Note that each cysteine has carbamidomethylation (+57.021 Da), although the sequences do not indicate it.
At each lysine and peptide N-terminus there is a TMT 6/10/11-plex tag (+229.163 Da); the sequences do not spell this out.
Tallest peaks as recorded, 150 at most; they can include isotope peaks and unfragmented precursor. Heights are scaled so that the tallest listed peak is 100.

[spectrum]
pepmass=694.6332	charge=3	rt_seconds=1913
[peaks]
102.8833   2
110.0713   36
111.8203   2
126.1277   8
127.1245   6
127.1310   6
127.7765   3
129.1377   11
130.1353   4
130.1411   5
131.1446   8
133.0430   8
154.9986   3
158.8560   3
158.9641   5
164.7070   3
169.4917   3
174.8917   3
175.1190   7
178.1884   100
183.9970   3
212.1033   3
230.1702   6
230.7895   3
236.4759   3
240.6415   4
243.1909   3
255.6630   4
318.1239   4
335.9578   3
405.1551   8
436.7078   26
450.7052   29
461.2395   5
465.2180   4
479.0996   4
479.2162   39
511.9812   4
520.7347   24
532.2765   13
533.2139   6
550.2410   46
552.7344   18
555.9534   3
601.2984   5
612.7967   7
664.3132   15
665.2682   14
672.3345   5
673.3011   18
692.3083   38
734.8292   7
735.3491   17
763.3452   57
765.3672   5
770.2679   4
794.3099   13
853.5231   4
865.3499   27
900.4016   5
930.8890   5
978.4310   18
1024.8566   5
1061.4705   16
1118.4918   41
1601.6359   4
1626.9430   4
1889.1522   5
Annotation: 110.07 -> H immonium, 126.13 -> tag reporter, 127.12 -> tag reporter, 127.13 -> tag reporter, 129.14 -> tag reporter, 130.14 -> tag reporter, 130.14 -> tag reporter, 131.14 -> tag reporter, 133.04 -> C(cam) immonium, 175.12 -> y1, 230.17 -> whole tag, 318.12 -> y2-NH3, 405.16 -> y3-NH3, 450.71 -> b6++, 461.24 -> b2, 479.22 -> b7++, 532.28 -> b3, 533.21 -> y5-NH3, 550.24 -> y5, 552.73 -> b8++, 664.31 -> a4, 665.27 -> y6, 673.30 -> parent-CH4SO+++, 692.31 -> b4, 735.35 -> a5, 763.35 -> b5, 794.31 -> y7, 865.35 -> y8, 900.40 -> b6, 978.43 -> y9, 1061.47 -> y10-CH4SO, 1118.49 -> y11-CH4SO
Putative peptide: ACACAHGM[+15.9949]LAEDGASCR 0.99
Modifications: oxidation on M8
Molecular formula: C77[13C]4H133N26[15N]O29S4
Theoretical neutral mass: 2080.8750 Da
Matched intensity: 66%
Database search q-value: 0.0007
Protein match: Prolow-density lipoprotein receptor-related protein 1 (LRP1, Q07954)
Stretches of unproven order: A1-C2, G13-C16

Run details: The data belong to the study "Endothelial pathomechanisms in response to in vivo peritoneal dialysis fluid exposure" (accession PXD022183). In terms of species, the sample is from Homo sapiens. Protease used: trypsin. The fragmentation method was HCD, and the measurements were made on Q Exactive.